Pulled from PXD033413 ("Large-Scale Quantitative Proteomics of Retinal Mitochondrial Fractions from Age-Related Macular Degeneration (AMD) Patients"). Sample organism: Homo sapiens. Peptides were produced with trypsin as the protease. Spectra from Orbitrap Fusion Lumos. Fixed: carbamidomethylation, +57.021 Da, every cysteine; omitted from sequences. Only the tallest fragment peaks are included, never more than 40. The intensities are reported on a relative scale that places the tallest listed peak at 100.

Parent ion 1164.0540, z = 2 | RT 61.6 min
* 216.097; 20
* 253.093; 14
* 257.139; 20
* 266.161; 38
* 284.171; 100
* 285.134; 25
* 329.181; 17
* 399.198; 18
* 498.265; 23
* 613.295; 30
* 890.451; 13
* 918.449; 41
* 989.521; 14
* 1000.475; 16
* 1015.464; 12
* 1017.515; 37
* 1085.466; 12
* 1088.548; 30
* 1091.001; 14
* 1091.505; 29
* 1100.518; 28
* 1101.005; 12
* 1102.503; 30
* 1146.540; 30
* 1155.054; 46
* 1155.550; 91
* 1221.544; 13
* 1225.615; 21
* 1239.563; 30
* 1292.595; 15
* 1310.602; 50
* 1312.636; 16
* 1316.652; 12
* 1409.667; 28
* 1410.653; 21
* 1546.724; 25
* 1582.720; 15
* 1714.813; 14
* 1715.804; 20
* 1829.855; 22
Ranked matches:
* NTLFGTFHVAHSSSLDDVDHK - 98%
Elemental formula: C102H151N29O34
Precursor mass error: -1.9 ppm
Intensity explained: 89%
Cleavages seen: 13 of 20
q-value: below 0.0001
Source protein: Stromal interaction molecule 1 (STIM1, Q13586)
Protein positions: 388-408
Peaks accounted for:
ion	m/z
y2	284.171
precursor-NH3++	1155.550
y12	1310.602
precursor-H2O++	1155.054
b8	918.449
y2-H2O	266.161
b9	1017.515
y10	1102.503
y11	1239.563
y5	613.295
b10	1088.548
b20++ isotope	1091.505
y13	1409.667
FH internal	285.134
y14	1546.724
y4	498.265
b17	1829.855
b11	1225.615
b2	216.097
FH-CO internal	257.139
b16 isotope	1715.804
y3	399.198
b3	329.181
b9-NH3	1000.475
b12	1312.636
y12-H2O	1292.595
b20++	1091.001
DH internal	253.093
b16	1714.813
a9	989.521
a8	890.451
y11-H2O	1221.544
y9	1015.464
y10-NH3	1085.466